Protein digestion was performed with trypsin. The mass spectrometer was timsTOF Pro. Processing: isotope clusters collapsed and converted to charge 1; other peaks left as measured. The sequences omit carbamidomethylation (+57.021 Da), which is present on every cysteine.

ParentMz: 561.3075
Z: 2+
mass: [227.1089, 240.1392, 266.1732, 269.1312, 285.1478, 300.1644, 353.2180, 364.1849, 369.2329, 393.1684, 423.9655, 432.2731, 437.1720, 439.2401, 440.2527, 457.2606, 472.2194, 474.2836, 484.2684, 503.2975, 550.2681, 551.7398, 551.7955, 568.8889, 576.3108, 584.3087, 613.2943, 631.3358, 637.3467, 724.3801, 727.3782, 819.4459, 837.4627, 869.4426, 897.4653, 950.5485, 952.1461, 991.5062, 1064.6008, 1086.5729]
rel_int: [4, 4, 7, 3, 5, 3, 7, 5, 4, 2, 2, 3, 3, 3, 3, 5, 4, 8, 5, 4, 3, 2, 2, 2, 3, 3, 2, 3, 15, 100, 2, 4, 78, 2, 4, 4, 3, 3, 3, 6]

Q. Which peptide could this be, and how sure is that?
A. GNILSYWIR (confidence 99%)

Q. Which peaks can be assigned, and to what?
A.
364.1849 internal LSY
457.2606 y3-NH3
474.2836 y3
550.2681 internal LSYW
637.3467 y4
724.3801 y5
819.4459 y6-H2O
837.4627 y6
950.5485 y7
1064.6008 y8

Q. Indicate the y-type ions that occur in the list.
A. y3, y4, y5, y6, y7 and y8.